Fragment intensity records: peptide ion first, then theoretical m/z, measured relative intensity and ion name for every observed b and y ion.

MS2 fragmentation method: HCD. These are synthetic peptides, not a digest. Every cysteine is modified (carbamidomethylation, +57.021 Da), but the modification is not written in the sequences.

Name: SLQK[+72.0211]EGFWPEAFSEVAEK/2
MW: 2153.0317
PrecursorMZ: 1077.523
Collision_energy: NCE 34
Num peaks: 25
147.113 9 y1
201.123 13 b2
276.155 4 y2
329.182 34 b3
347.193 15 y3
446.261 16 y4
529.298 15 b4
553.772 3 y10²⁺
575.304 7 y5
658.341 5 b5
662.336 26 y6
720.346 3 y12²⁺
809.404 15 y7
813.378 4 y14²⁺
862.430 6 b7
880.441 17 y8
1009.484 6 y9
1048.510 5 b8
1106.536 100 y10
1274.605 4 b10
1292.616 35 y11
1439.684 6 y12
1496.706 25 y13
1625.748 9 y14
1825.864 3 y15

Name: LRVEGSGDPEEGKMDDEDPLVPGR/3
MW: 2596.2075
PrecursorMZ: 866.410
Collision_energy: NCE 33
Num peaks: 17
175.119 17 y1
270.192 4 b2
329.193 73 y3
428.262 9 y4
638.398 79 y6
743.354 8 b14²⁺
753.425 8 y7
814.405 100 b8
858.381 5 b16²⁺
892.412 14 y16²⁺
980.415 10 b18²⁺
997.495 10 y9
1040.501 12 b10
1112.522 15 y10
1169.543 9 b11
1226.565 16 b12
1243.562 22 y11

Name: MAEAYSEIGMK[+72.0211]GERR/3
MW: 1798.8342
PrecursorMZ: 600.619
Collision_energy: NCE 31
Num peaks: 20
166.114 1 y2²⁺
175.119 69 y1
203.085 43 b2
331.220 7 y2
332.127 16 b3
453.235 18 y7²⁺
460.263 3 y3
509.777 23 y8²⁺
566.228 2 b5
574.298 9 y9²⁺
617.814 27 y10²⁺
653.260 3 b6
699.346 56 y11²⁺
734.864 61 y12²⁺
782.303 3 b7
799.386 100 y13²⁺
834.904 92 y14²⁺
905.462 1 y7
952.408 3 b9
1083.448 2 b10

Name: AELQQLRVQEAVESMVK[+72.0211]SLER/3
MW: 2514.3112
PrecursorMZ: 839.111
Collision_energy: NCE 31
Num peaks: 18
175.119 41 y1
201.087 23 b2
304.162 14 y2
417.246 18 y3
504.278 39 y4
570.288 2 b5
575.792 2 y9²⁺
704.394 34 y5
725.366 3 y12²⁺
803.462 34 y6
838.930 51 y14²⁺
934.503 15 y7
1021.535 47 y8
1150.577 100 y9
1249.646 41 y10
1266.680 1 b11
1320.683 32 y11
1449.725 50 y12

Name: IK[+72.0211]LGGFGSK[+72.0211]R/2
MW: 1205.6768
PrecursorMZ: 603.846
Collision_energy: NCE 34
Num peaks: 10
175.119 31 y1
314.207 35 b2
427.292 6 b3
519.289 4 y4
547.304 4 y9²⁺
666.357 4 y5
723.378 10 y6
780.400 66 y7
893.484 100 y8
1093.600 9 y9

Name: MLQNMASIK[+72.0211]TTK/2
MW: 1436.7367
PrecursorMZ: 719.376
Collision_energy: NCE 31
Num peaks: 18
147.113 72 y1
245.132 70 b2
248.160 26 y2
349.208 45 y3
373.190 65 b3
487.233 31 b4
545.275 1 b9²⁺
549.324 78 y4
646.323 28 b11²⁺
662.408 26 y5
689.311 7 b6
749.440 78 y6
776.343 5 b7
820.477 100 y7
951.518 53 y8
1065.561 93 y9
1089.543 2 b9
1193.620 19 y10

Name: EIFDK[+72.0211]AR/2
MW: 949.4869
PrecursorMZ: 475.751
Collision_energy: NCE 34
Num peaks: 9
175.119 50 y1
243.134 10 b2
246.156 26 y2
354.687 7 y5²⁺
390.202 2 b3
446.272 50 y3
561.299 72 y4
705.345 9 b5
708.367 100 y5